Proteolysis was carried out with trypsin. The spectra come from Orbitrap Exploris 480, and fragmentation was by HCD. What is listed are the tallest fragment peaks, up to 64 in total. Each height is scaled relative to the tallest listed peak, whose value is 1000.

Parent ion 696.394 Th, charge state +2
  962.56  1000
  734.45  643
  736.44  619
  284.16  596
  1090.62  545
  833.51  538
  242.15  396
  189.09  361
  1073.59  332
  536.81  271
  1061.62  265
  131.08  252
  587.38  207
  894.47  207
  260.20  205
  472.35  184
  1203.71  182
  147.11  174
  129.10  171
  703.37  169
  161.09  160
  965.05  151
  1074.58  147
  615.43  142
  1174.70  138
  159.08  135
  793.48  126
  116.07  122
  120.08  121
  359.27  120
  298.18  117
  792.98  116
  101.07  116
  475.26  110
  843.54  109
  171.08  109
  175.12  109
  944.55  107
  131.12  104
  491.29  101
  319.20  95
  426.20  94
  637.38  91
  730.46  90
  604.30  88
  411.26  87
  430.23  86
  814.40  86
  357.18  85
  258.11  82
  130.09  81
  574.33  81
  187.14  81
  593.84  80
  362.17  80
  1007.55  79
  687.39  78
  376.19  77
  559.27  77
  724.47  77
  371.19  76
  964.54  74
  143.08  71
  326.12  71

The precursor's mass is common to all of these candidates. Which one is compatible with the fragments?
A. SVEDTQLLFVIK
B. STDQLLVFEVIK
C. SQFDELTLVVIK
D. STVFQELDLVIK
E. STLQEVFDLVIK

Best fit: E
Ion matches (b and y): 3 for A, 6 for B, 3 for C, 7 for D and 13 for E.

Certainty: 99%
Assignments: y1 (147.11); y2 (260.20); y3 (359.27); y4 (472.35); y5 (587.38); y6 (734.45); y7 (833.51); y8 (962.56); y9 (1090.62); y10 (1203.71); b2 (189.09); b4 (430.23); b5 (559.27); y1-H2O (129.10); y1-NH3 (130.09); y8-H2O (944.55); y9-NH3 (1073.59); y9-H2O 2+ (536.81); y10-NH3 2+ (593.84); b2-H2O (171.08); b3-H2O (284.16); a2 (161.09); precursor-H2O 2+ (687.39); int(LQ) (242.15); int(QE) (258.11); int(QEV) (357.18); int(VFD) (362.17); int(LQE) (371.19); int(EVF) (376.19); int(VFDL) (475.26); immonium Q (101.07); immonium F (120.08)